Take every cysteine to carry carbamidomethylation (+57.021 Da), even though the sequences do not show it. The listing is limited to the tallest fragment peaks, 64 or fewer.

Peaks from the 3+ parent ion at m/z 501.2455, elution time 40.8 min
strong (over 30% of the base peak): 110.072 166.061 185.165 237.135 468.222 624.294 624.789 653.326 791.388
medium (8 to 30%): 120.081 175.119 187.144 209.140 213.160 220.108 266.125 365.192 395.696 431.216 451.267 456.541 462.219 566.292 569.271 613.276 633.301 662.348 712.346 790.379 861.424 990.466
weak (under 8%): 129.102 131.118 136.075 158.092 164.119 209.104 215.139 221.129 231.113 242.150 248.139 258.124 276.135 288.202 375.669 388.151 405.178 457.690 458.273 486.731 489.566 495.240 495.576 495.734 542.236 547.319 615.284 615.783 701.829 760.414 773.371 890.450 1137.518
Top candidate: VHQFEAHSDYLR (prob. 99%)
Modifications: none | Error: +2.5 ppm | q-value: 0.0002 | Order taken from the database: none
Matched peaks:
ion	m/z
immonium H	110.072
immonium F	120.081
immonium Y	136.075
y1-NH3	158.092
y1	175.119
int. AH	209.104
a2	209.140
b2	237.135
int. QF-CO	248.139
int. HQ	266.125
int. QF	276.135
y2	288.202
b3	365.192
y6^2+	395.696
int. QFE	405.178
y7^2+	431.216
y3	451.267
y11^3+	468.222
y8-H2O^2+	486.731
parent-H2O^3+	495.240
parent-NH3^3+	495.576
y8^2+	495.734
int. HQFE	542.236
y4	566.292
y9^2+	569.271
y10-H2O^2+	624.294
y10-NH3^2+	624.789
y10^2+	633.301
y5	653.326
y11^2+	701.829
b6	712.346
y6	790.379
y7	861.424
y8	990.466
y9	1137.518

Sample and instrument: Species listed for the study: Caenorhabditis briggsae and Pristionchus pacificus. Sample details: material: whole animals (gravid adults); genotype: wild type; treatment: IgG control (rabbit IgG); time: adult; extract: immunoprecipitation. Protein digestion was performed with trypsin. Tandem mass spectra were obtained on Q Exactive Plus by means of HCD fragmentation.